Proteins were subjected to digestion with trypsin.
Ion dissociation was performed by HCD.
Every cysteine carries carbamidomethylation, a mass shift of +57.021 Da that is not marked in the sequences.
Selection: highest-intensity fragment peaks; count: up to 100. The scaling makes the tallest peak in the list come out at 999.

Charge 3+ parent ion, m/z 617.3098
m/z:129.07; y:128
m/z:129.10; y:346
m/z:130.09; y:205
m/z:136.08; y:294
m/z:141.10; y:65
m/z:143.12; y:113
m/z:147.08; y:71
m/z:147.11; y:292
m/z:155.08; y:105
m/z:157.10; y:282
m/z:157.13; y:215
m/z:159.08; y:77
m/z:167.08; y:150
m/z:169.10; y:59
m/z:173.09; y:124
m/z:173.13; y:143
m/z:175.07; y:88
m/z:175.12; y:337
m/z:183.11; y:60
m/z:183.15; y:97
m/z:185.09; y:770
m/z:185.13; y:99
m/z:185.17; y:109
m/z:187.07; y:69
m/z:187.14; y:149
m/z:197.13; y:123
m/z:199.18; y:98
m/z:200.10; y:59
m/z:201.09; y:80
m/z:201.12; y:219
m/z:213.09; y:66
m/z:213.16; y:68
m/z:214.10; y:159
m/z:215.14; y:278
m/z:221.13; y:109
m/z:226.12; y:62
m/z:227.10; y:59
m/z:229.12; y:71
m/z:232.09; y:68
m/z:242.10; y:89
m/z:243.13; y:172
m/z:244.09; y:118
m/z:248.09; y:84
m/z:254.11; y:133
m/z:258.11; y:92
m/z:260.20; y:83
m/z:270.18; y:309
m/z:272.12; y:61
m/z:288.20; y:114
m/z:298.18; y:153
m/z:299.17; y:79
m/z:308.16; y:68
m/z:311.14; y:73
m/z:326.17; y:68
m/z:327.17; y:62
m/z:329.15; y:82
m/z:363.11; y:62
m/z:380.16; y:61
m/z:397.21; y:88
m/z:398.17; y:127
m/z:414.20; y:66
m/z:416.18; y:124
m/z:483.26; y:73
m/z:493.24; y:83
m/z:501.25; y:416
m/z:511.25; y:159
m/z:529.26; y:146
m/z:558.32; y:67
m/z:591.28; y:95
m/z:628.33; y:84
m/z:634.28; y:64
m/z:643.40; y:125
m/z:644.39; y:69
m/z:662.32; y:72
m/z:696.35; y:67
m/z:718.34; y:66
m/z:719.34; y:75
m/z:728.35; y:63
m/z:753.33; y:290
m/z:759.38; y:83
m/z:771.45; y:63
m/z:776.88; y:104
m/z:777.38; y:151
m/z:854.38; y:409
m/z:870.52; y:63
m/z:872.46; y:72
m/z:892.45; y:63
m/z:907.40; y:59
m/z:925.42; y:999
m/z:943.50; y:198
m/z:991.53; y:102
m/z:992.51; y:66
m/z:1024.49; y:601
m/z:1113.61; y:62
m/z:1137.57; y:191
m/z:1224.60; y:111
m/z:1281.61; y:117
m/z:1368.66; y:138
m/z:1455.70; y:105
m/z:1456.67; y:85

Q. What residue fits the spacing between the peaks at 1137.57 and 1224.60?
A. The gap equals 87.03 and corresponds to serine (S), which has a residue mass of 87.03.

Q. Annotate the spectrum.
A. [(175.12, "y1"), (501.25, "y3"), (753.33, "y5"), (854.38, "y6"), (925.42, "y7"), (1024.49, "y8"), (1137.57, "y9"), (1224.60, "y10"), (1281.61, "y11"), (1368.66, "y12"), (1455.70, "y13"), (728.35, "y13^2"), (776.88, "y14^2"), (185.09, "b2"), (298.18, "b3"), (907.40, "y7-H2O"), (719.34, "y13-H2O^2"), (167.08, "b2-H2O"), (157.10, "a2"), (270.18, "a3"), (147.08, "int(SS-CO)"), (155.08, "int(AT-H2O)"), (157.13, "int(AI-CO)"), (173.09, "int(AT)"), (173.13, "int(SL-CO)"), (175.07, "int(SS)"), (183.11, "int(SL-H2O)"), (185.13, "int(AI)"), (185.17, "int(LV-CO)"), (201.12, "int(SL)"), (213.16, "int(LV)"), (232.09, "int(SSG)"), (254.11, "int(PSS-H2O)"), (272.12, "int(PSS)"), (329.15, "int(PSSG)"), (416.18, "int(PSSGS)"), (529.26, "int(PSSGSL)"), (136.08, "imm Y"), (777.38, "y14^2 13C")]

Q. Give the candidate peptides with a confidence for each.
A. (+42.01)-AAIPSSGSLVATHDYYR
Probability: 0.99
Other candidates: -

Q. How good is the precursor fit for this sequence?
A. +3.7 ppm, based on a calculated m/z of 617.3075.